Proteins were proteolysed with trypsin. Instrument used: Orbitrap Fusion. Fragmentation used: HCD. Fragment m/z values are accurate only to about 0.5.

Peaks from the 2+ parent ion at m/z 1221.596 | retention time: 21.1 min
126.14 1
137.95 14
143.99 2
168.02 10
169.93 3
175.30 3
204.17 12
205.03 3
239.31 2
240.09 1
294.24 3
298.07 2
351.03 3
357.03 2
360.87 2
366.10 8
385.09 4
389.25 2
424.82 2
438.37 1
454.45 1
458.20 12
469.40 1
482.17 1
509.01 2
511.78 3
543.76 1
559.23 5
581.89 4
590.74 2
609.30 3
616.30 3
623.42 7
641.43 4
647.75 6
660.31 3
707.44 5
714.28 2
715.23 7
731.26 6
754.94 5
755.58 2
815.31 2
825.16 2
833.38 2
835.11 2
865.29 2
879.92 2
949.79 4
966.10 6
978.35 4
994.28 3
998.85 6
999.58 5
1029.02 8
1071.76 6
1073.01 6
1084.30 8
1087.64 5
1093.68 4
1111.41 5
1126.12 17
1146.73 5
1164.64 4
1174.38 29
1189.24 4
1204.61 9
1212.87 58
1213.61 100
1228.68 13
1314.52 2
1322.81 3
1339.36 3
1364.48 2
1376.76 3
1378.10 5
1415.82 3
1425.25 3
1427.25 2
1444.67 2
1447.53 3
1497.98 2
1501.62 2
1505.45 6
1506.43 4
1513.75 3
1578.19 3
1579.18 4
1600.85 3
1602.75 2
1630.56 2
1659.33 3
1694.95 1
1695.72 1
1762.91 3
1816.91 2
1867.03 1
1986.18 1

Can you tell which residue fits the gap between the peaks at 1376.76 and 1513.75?
The step is 136.99; histidine (H) has residue mass 137.06 and matches it.

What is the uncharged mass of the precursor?
2441.177 Da. Working: subtract the proton mass 1.00728 from the m/z, then multiply by 2.

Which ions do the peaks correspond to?
175.30 y1, 458.20 y4, 559.23 y5, 731.26 y7, 1146.73 y11, 1376.76 y13, 1513.75 y14, 1600.85 y15, 1029.02 y20(2+), 1093.68 y21(2+), 239.31 b2-H2O, 609.30 b6-H2O, 1164.64 b11-NH3, 1212.87 precursor-H2O(2+)

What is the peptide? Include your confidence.
QKEAGLSQSHDDLSNTTATPSVR
Est. probability: 0.99

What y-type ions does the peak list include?
y1, y4, y5, y7, y11, y13, y14, y15, y20 and y21.